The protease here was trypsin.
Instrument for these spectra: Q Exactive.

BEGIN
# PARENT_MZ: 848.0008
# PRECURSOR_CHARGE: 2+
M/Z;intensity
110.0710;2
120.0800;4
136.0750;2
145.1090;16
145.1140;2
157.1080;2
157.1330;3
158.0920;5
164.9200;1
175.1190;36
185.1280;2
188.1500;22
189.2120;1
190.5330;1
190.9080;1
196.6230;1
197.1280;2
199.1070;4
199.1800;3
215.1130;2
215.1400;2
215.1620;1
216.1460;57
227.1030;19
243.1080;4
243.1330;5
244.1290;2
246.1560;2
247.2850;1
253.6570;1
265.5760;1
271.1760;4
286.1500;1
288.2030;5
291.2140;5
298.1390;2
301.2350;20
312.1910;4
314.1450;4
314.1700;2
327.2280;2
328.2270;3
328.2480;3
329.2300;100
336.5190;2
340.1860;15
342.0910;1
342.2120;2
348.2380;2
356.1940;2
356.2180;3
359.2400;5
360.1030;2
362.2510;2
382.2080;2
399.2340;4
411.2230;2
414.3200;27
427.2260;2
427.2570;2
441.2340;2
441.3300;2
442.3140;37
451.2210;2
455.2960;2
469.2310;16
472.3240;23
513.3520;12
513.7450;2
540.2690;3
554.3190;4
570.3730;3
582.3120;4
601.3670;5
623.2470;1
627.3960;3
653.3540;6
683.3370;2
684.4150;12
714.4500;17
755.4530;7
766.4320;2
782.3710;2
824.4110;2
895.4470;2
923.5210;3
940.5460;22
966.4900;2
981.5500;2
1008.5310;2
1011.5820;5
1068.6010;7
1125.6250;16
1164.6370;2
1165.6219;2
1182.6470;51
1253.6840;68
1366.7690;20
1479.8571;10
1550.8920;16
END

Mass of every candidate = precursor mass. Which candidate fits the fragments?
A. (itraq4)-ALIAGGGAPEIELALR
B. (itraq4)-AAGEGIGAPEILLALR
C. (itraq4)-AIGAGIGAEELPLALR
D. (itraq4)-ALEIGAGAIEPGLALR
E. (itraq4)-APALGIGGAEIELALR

Option: A; peptide: (itraq4)-ALIAGGGAPEIELALR. Tally of matched b and y ions: 23 for A, 6 for B, 14 for C, 10 for D and 9 for E.

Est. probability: 99%
Annotated peaks: {"y1": 175.12, "y2": 288.20, "y3": 359.24, "y4": 472.32, "y5": 601.37, "y6": 714.45, "y8": 940.55, "y9": 1011.58, "y10": 1068.60, "y11": 1125.63, "y12": 1182.65, "y13": 1253.68, "y14": 1366.77, "y15": 1479.86, "b1": 216.15, "b2": 329.23, "b3": 442.31, "b4": 513.35, "b5": 570.37, "b6": 627.40, "b7": 684.42, "b8": 755.45, "b10": 981.55, "y1-H2O": 157.11, "y1-NH3": 158.09, "y2-NH3": 271.18, "y3-NH3": 342.21, "y4-NH3": 455.30, "y8-NH3": 923.52, "y12-H2O": 1164.64, "y12-NH3": 1165.62, "a1": 188.15, "a2": 301.24, "a3": 414.32, "internal IA-CO": 157.13, "internal IA": 185.13, "internal PE-CO": 199.11, "internal EI-CO": 215.14, "internal PE": 227.10, "internal AGGG": 243.11, "internal EI": 243.13, "internal APE": 298.14, "internal ELA": 314.17, "internal PEI": 340.19, "internal IEL": 356.22, "internal APEI": 411.22, "internal IELA": 427.26, "internal PEIE": 469.23, "internal PEIEL": 582.31, "internal PEIELA": 653.35, "tag ion": 145.11}